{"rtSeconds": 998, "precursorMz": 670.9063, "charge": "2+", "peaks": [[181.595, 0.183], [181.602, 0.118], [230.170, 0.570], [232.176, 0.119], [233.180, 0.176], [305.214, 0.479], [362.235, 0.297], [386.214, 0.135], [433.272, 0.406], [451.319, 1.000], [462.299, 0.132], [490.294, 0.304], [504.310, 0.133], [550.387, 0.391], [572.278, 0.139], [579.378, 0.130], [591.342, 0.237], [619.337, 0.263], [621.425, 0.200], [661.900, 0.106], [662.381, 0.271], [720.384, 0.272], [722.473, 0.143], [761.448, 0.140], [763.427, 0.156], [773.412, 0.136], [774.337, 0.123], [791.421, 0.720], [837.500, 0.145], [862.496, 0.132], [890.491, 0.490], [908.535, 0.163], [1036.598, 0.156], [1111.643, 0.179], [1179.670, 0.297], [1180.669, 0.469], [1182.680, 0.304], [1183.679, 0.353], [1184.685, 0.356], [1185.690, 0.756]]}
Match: [TMTpro]-GQETAVK[TMTpro] (almost certain)
PTMs: a TMTpro tag on the N-terminus and a TMTpro tag on K7
Formula: C46[13C]14H103N11[15N]4O18
Monoisotopic mass: 1339.7957 Da
Error: +1.8 ppm
Intensity explained: 48%
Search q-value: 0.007
Protein: Starch-binding domain-containing protein 1 (Stbd1, Q8C7E7)
Protein's organism: Mus musculus
Precursor neutral mass: 1339.798 Da
Stretches of unproven order: none
Peak annotations: 305.214: tag ion; 362.235: b1; 451.319: y1; 462.299: a2; 490.294: b2; 550.387: y2; 591.342: a3; 619.337: b3; 621.425: y3; 661.900: precursor-18^2+; 720.384: b4; 722.473: y4; 763.427: a5; 773.412: b5-18; 791.421: b5; 862.496: a6; 890.491: b6

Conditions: The biological source of the sample is Mus musculus. Sample conditions: material: liver; mixed channels: liver from 8 mouse strains (129S1/SvImJ, A/J, C57BL/6J, CAST/EiJ, NOD/ShiLtJ, NZO/HlLtJ, PWK/PhJ, WSB/EiJ). The protease used was trypsin. The spectra come from Orbitrap Eclipse, and fragmentation was by HCD.